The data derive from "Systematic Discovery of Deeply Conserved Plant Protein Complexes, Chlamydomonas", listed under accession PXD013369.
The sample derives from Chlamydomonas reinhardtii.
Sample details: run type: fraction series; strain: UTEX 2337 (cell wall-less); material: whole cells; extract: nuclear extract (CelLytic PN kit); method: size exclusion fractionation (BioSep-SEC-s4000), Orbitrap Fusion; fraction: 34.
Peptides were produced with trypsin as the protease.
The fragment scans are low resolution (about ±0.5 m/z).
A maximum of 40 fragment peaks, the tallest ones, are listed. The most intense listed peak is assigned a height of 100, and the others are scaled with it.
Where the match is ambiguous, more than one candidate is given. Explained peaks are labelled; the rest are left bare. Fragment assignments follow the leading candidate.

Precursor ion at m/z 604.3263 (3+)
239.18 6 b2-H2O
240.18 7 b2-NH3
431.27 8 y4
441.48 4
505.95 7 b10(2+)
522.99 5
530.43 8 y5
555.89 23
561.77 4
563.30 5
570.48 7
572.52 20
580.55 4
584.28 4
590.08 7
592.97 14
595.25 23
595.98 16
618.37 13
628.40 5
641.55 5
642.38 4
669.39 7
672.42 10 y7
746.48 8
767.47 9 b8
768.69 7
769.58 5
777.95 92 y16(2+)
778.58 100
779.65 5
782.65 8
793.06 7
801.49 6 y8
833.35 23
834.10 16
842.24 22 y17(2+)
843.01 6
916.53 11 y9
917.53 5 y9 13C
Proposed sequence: KQPTGAALKDEAAVNAAR (90%)
PTMs: none; Chemical formula: C76H131N25O26; Precursor mass error: -7.0 ppm; Matched intensity: 35%; Cleavages seen: 8 of 17; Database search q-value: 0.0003; Source protein: Uncharacterized protein (CHLRE_02g108450v5, A8I3Q0); Residues: 16-33; Protein's organism: Chlamydomonas reinhardtii